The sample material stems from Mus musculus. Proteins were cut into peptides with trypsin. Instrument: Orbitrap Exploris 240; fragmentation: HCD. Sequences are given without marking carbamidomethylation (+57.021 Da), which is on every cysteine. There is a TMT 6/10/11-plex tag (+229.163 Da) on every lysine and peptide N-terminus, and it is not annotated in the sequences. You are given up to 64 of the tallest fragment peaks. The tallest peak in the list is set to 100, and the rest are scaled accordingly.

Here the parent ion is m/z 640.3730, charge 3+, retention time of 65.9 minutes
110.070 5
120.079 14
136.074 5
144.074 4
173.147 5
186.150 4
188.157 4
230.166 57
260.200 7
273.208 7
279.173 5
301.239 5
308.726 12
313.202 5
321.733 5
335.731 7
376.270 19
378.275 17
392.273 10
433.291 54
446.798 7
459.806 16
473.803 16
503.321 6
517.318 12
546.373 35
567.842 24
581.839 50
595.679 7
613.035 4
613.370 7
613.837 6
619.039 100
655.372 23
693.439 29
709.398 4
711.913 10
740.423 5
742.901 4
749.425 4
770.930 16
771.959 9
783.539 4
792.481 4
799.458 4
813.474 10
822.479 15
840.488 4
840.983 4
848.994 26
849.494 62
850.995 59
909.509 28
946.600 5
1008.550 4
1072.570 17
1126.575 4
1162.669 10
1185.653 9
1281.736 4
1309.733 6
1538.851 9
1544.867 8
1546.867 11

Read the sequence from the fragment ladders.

Neutral precursor mass: 1918.097 Da, from m/z 640.3730 at charge 3+.

y-ion ladder, read starting at the C-terminus, from H2O plus a proton (19.018):
y1 376.270: +357.252 = K(+229.16)
y2 433.291: +57.021 = G
y3 546.373: +113.082 = L/I
y4 693.439: +147.066 = F
y5 822.479: +129.040 = E
y6 909.509: +87.030 = S
y7 1072.570: +163.061 = Y
y8 1185.653: +113.083 = L/I
Beyond the last y ion, up to the whole peptide (MH+): 733.45 = a gap (could be K(+229.16) + M(+15.99), after taking off the terminal +229.16, in either order)

So far the sequence reads [733.45 Da]LYSEFLGK, with masses in place of the unread parts. Mass does not tell L from I, so L stands for either.

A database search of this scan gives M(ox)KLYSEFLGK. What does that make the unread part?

The gap of 733.45 is (tmt)-M(ox)K(tmt), calculated 733.456.
The peptide's calculated mass is 1918.121 Da.

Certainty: high, 99%
Explained peaks: 619.039 prec-CH4SO^3+, 230.166 cleaved tag, 433.291 y2, 546.373 y3, 693.439 y4, 909.509 y6, 376.270 y1, 1072.570 y7, 822.479 y5, 120.079 immonium F, 1162.669 b6-CH4SO, 771.959 y9^2+, 1185.653 y8, 613.837 b6^2+, 1309.733 b7-CH4SO, 946.600 b4-CH4SO, 136.074 immonium Y, 783.539 b3-CH4SO